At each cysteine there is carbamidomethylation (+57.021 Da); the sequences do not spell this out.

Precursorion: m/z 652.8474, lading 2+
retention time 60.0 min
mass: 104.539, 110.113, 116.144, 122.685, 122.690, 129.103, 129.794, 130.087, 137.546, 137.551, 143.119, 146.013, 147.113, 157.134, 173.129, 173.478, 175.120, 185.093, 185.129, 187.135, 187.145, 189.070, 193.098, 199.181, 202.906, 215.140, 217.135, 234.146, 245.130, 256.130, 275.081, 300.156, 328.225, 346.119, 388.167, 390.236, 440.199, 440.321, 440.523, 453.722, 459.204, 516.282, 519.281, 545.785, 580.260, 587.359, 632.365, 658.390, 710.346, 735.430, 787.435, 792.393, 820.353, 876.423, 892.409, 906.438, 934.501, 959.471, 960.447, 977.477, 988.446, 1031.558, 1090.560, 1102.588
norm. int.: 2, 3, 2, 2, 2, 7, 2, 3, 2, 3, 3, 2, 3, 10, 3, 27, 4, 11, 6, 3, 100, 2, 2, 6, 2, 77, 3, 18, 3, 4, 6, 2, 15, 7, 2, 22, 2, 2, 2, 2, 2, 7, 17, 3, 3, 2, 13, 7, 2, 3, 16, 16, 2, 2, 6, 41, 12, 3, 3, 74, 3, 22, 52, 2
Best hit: TLLANCIEGVSK
Conf.: 0.99
Modified residues: only the fixed ones | Monoisotopic mass: 1303.6806 Da | Mass error: -0.3 ppm | Intensity explained: 72% | Cleavages seen: 9 of 11 | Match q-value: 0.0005 | From protein: Large ribosomal subunit protein uL6 (rplF, Q72CG5) | Location: 70-81 | Protein's organism: Nitratidesulfovibrio vulgaris | Observed mass: 1303.680 Da | Residues the ladder does not order: T1-L2, G9-V10
Ion assignments:
| m/z | ion |
|---|---|
| 129.103 | y1-H2O |
| 130.087 | y1-NH3 |
| 147.113 | y1 |
| 157.134 | internal LA-CO |
| 185.129 | internal LA |
| 187.145 | a2 |
| 215.140 | b2 |
| 234.146 | y2 |
| 275.081 | internal NC |
| 300.156 | internal IEG |
| 328.225 | b3 |
| 346.119 | internal ANC |
| 388.167 | internal NCI |
| 390.236 | y4 |
| 453.722 | y8++ |
| 459.204 | internal LANC |
| 519.281 | y5 |
| 545.785 | y10++ |
| 632.365 | y6 |
| 792.393 | y7 |
| 906.438 | y8 |
| 959.471 | y9-H2O |
| 960.447 | y9-NH3 |
| 977.477 | y9 |
| 1090.560 | y10 |

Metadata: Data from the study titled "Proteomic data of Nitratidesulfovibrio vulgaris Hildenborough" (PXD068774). This one is from Nitratidesulfovibrio vulgaris str. Hildenborough. The sample: strain: Hildenborough DSM 644; material: whole cell pellet; treatment: no sulfamethoxazole; dose: 0 µM; medium: hydrogen, acetate, sulfate; time: day 31, late stationary phase; extract: tryptic digest of crude extract. Digest: trypsin. Recorded with HCD fragmentation (instrument: Orbitrap Fusion).